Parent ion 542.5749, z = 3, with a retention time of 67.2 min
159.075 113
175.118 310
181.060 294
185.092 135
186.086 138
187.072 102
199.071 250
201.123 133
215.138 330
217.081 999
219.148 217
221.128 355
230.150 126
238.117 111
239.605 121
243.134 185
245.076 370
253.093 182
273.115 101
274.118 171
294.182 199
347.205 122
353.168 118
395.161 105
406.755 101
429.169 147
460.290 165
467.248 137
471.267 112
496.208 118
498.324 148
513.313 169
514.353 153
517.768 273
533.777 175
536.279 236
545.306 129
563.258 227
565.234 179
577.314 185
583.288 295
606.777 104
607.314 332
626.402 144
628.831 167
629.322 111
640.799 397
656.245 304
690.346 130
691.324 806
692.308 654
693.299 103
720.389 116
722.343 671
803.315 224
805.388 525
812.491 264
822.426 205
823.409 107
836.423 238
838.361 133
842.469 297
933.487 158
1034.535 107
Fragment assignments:
mz,ion
175.118,y1 +R
563.258,y4 +EC(cam)V
692.308,y5 +E
805.388,y6 +L
933.487,y7 +K
467.248,y7^2
1034.535,y8 +T
517.768,y8^2
583.288,y9^2 +M
640.799,y10^2 +D
691.324,y11^2 +T
245.076,b2 +DE
803.315,b7-H2O
217.081,a2
Best hit: DETDMTKLEEC(cam)VR
Chance of being right: 99%
Modifications: carbamidomethylation on C11; Cleavages seen: 9 of 12; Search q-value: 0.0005

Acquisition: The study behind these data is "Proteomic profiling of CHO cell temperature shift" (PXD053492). The sample analysed here came from Cricetulus griseus. Recorded for this sample: strain: CHO-K1 (monoclonal antibody producing); material: cells; medium: SFM-II; treatment: temperature shift to 31 °C. Digestion was done with trypsin. Instrument used: Orbitrap Eclipse. Fragmentation used: HCD.